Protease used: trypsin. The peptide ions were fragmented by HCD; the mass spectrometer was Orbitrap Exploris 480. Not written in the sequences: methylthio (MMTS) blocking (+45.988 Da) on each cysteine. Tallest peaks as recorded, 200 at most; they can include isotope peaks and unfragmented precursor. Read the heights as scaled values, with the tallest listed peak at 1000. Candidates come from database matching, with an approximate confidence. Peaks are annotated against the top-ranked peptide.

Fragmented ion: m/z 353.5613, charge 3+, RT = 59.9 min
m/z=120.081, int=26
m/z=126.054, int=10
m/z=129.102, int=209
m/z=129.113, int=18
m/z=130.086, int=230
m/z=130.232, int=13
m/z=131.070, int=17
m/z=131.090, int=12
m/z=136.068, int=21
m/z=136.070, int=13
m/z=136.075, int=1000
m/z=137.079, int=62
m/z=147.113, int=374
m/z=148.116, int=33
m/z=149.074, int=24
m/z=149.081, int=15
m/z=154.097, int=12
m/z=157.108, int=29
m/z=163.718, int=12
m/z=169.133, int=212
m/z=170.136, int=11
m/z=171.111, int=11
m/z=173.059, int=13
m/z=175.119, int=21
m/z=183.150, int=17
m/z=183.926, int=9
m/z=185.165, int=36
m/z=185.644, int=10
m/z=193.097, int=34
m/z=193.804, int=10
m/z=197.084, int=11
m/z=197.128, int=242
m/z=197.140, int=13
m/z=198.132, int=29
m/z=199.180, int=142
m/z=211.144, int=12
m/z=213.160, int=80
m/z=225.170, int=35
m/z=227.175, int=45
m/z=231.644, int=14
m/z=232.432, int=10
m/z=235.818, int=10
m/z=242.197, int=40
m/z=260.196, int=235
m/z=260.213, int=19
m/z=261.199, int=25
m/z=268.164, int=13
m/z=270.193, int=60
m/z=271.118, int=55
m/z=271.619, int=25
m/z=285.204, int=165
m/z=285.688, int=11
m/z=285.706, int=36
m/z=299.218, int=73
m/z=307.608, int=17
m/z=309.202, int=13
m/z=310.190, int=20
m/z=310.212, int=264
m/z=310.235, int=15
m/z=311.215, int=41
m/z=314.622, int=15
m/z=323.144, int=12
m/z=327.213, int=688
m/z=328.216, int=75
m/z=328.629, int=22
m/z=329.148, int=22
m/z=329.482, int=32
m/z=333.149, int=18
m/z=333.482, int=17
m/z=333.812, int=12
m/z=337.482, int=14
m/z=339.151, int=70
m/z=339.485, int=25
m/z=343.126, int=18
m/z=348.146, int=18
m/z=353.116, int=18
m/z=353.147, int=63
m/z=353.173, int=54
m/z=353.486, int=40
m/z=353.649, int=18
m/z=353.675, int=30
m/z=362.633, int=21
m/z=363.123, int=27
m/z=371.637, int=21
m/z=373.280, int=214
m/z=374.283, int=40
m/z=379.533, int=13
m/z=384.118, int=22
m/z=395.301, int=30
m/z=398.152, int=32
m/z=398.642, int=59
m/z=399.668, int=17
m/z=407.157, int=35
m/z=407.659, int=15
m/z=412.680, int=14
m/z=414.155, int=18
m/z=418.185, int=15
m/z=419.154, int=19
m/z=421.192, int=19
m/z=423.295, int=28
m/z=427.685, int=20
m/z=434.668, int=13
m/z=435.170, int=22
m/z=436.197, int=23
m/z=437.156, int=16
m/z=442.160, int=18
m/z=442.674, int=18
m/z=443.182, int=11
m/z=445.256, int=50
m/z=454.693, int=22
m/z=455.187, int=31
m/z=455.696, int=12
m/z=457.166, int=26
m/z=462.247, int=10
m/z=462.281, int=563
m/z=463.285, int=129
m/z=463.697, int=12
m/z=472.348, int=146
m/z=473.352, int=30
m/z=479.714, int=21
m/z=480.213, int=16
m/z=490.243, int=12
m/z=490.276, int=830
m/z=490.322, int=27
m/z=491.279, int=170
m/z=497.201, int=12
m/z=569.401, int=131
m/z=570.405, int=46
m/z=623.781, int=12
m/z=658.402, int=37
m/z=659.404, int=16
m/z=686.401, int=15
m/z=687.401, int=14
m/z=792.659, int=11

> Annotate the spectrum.
147.113 y1 +K | 260.196 y2 +I | 373.280 y3 +L | 472.348 y4 +V | 569.401 y5 +P | 285.204 y5²⁺ | 270.193 b2 +RI | 327.213 b3 +G | 490.276 b4 +Y | 686.401 b6 +PV | 129.102 y1-H2O | 130.086 y1-NH3 | 309.202 b3-H2O | 310.190 b3-NH3 | 129.113 a1 | 242.197 a2 | 299.218 a3 | 462.281 a4 | 658.402 a6 | 169.133 internal PV-CO | 171.111 internal IG | 185.165 internal VL-CO | 197.128 internal PV | 199.180 internal LI-CO | 213.160 internal VL | 227.175 internal LI | 310.212 internal PVL | 423.295 internal PVLI | 136.075 Imm-Y | 131.090 y1-NH3 iso1 | 137.079 Imm-Y iso1 | 148.116 y1 iso1 | 170.136 internal PV-CO iso1 | 198.132 internal PV iso1 | 261.199 y2 iso1 | 285.706 y5²⁺ iso1 | 311.215 internal PVL iso1 | 328.216 b3 iso1 | 374.283 y3 iso1 | 463.285 a4 iso1 | 473.352 y4 iso1 | 491.279 b4 iso1 | 570.405 y5 iso1 | 659.404 a6 iso1

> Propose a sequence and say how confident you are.
RIGYPVLIK, probability 0.99

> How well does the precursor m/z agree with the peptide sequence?
Against the calculated m/z of 353.5622, the error is -2.6 ppm.

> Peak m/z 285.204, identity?
The signal at m/z 285.204 is annotated y5²⁺: the last 5 residues (PVLIK), charge 2+.